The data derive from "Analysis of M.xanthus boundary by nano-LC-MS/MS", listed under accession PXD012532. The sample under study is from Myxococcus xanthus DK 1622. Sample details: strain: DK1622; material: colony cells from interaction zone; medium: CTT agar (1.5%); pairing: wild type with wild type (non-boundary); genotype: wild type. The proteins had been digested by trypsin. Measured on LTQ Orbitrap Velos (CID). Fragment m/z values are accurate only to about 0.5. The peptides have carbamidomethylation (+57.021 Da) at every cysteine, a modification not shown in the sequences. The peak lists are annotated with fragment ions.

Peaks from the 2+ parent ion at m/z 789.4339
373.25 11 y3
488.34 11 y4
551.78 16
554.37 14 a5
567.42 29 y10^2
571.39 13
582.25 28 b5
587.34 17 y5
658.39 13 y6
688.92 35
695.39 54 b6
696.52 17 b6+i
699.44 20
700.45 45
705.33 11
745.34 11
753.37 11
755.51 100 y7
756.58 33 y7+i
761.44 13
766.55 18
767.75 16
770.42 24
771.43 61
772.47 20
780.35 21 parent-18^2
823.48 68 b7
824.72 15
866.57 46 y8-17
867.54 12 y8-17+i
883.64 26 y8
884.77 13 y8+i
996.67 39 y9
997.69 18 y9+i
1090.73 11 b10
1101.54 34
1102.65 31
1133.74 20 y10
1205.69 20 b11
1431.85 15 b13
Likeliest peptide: SDLEHLQPAVDILK
Match confidence: secure
Not ruled out: none in contention
PTMs: none
Formula: C70H116N18O23
Calculated monoisotopic mass: 1576.8461 Da
Mass error: +4.5 ppm
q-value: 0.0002
Protein: N5-carboxyaminoimidazole ribonucleotide mutase (purE, Q1D9B9)
Species: Myxococcus xanthus
Order not fixed by the main ion series: S1-E4